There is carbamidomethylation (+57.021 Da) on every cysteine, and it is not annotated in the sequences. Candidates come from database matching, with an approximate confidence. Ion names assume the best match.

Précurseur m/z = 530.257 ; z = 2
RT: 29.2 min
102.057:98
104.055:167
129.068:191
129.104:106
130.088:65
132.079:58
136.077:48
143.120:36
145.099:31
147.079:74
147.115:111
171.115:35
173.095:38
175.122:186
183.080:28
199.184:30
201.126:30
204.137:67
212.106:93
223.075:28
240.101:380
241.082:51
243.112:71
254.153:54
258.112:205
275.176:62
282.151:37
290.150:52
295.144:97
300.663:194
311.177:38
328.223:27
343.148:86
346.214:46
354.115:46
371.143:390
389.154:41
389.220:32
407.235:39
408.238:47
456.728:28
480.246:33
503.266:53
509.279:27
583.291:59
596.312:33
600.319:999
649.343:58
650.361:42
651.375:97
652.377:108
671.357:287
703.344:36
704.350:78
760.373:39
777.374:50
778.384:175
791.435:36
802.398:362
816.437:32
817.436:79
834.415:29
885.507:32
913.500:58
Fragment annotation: 175.122 = y1 +R, 290.150 = y2 +D, 389.220 = y3 +V, 503.266 = y4 +N, 600.319 = y5 +P, 300.663 = y5 2+, 671.357 = y6 +A, 802.398 = y7 +M, 258.112 = b2 +EQ, 389.154 = b3 +M, 583.291 = y5-NH3, 456.728 = y8-H2O 2+, 240.101 = b2-H2O, 241.082 = b2-NH3, 371.143 = b3-H2O, 102.057 = a1, 212.106 = int. PN, 311.177 = int. PNV, 104.055 = Imm-M
Putative peptide: EQMAPNVDR
Posterior probability: 99%
Could also be: -
Modifications: none
Elemental formula: C42H70N14O16S
Theoretical neutral mass: 1058.4815 Da
Bonds covered: 7 of 8
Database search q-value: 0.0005
Source protein: Peptidase M28 (CNY62_08980, A0A1D2K8P4)
Protein positions: 31-39
Species: Brochothrix thermosphacta
Order taken from the database: E1-Q2

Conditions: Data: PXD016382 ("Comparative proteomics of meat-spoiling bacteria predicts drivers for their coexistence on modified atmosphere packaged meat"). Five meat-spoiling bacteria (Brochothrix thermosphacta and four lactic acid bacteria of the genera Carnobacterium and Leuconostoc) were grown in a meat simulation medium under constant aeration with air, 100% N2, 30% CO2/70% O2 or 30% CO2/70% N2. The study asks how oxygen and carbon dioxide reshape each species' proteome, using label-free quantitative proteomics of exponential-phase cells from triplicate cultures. The sample: material: bacterial cells; medium: meat simulation medium; time: exponential growth phase. Proteolytic enzyme: trypsin. Peptides were fragmented with HCD and the spectra were recorded on Q Exactive HF-X.